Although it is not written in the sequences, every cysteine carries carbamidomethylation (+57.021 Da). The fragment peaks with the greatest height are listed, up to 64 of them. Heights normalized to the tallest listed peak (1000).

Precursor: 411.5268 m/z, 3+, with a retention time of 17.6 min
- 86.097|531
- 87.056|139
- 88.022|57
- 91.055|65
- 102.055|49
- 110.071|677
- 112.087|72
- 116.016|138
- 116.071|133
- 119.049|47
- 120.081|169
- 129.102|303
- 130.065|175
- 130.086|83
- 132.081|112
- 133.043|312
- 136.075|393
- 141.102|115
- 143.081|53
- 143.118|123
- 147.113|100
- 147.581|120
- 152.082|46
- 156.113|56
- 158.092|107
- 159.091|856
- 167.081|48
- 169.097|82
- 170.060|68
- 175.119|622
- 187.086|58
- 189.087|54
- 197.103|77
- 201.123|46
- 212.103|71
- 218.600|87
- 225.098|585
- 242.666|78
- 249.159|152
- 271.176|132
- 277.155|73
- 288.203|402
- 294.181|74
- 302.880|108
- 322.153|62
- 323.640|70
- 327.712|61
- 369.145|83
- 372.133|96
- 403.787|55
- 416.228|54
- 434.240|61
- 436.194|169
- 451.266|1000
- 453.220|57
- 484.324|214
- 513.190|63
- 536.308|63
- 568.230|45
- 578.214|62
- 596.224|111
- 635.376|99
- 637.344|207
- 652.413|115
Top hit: HSPNCWYLR
ID confidence: high
Formula: C55H77N17O14S
Monoisotopic mass: 1231.5557 Da
Error: +2.4 ppm
Intensity explained: 67%
Cleavages seen: 7 of 8
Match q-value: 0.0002
Protein match: Small ribosomal subunit protein mS27 (Mrps27, Q8BK72)
Precursor neutral mass: 1231.559 Da
Stretches of unproven order: H1-S2
Ions assigned:
imm L/I	86.097
imm N	87.056
imm H	110.071
imm R-17	112.087
imm C(cam)	133.043
imm Y	136.075
y(1)-17	158.092
imm W	159.091
y(1)	175.119
a(2)	197.103
int(PN)	212.103
b(4)(2+)	218.600
b(2)	225.098
int(YL-28)	249.159
y(2)-17	271.176
int(YL)	277.155
y(2)	288.203
b(3)	322.153
int(PNC)	372.133
y(3)-17	434.240
b(4)	436.194
y(3)	451.266
a(5)	568.230
b(5)-18	578.214
b(5)	596.224
y(4)	637.344

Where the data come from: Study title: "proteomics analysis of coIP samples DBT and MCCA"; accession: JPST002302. Sample from Mus musculus. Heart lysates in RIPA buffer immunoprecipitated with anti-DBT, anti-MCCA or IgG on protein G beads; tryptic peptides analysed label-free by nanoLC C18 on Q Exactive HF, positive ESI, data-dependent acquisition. The sample: genotype: wild type; treatment: IgG control pull-down. Proteins were proteolysed with trypsin. MS2 fragmentation method: HCD.